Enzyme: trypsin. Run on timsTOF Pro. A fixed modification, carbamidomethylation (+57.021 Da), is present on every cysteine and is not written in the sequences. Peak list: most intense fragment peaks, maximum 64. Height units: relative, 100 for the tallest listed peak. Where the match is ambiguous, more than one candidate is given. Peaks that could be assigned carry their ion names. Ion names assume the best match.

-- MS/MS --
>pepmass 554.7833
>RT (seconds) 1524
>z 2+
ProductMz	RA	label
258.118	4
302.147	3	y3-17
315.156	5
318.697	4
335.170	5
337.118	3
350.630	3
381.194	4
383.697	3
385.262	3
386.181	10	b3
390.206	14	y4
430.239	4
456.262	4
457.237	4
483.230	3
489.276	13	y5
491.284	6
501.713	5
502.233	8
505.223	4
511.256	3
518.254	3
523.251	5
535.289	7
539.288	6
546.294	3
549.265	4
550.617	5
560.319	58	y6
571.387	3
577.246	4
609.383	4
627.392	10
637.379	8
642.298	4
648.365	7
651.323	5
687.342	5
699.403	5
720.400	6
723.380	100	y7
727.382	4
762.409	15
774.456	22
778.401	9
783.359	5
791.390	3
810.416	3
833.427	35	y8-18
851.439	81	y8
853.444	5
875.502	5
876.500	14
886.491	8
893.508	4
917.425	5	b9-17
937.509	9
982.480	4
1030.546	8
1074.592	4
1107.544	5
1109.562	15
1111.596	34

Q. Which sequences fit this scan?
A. AWQYAVAGSR - 0.99

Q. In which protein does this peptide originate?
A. Formate-dependent phosphoribosylglycinamide formyltransferase (purT, A0A1M5FZA7), residues 165 to 174.

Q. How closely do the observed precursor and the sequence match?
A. theoretical_mz=554.7803; error=+5.3 ppm.

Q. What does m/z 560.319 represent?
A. m/z: 560.319 | Ion: y6 | Description: the last 6 residues (AVAGSR), charge 1+